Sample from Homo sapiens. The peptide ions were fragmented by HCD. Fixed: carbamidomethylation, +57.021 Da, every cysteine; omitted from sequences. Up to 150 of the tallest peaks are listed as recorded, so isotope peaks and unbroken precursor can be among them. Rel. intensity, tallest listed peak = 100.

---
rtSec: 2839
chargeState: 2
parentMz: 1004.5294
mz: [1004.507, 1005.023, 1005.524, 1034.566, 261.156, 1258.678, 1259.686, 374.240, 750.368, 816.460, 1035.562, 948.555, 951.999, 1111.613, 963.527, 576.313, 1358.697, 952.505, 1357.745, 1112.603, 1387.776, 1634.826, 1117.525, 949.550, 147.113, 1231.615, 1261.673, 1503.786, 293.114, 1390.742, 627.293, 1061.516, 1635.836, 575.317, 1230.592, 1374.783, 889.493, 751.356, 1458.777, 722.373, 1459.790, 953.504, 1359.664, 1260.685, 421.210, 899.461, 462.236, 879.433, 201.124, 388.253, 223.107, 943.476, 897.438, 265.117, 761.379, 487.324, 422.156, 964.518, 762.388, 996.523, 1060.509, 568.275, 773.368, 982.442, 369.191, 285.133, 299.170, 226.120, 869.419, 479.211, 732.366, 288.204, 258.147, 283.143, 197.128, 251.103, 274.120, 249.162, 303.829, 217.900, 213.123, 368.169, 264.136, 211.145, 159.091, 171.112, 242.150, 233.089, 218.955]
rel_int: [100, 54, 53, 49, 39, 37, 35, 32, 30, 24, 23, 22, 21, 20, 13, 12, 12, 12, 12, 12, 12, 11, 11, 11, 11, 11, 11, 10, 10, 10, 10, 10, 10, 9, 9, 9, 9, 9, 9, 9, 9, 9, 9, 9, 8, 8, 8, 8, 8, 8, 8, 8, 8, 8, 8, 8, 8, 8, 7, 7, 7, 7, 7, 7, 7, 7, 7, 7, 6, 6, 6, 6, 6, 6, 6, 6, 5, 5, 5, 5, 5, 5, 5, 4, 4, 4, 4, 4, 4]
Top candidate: KYEETVFYGLQYILNK
Chance of being right: 99%
PTMs: none
Elemental formula: C96H142N20O27
Calculated monoisotopic mass: 2007.0353 Da
Share of listed intensity explained: 34%
Neutral mass: 2007.044 Da
What each peak is: 147.113: y1, 261.156: y2, 374.240: y3, 487.324: y4, 948.555: y8, 1111.613: y9, 1258.678: y10, 1357.745: y11, 1458.777: y12, 421.210: b3, 750.368: b6, 897.438: b7, 1060.509: b8, 1117.525: b9, 1230.592: b10, 761.379: b12^2, 1634.826: b13, 732.366: b6-H2O, 879.433: b7-H2O, 722.373: a6, 299.170: internal GLQ, 422.156: internal YEE, 462.236: internal YGLQ, 1259.686: y10 iso1, 1260.685: y10 iso2, 1459.790: y12 iso1, 1635.836: b13 iso1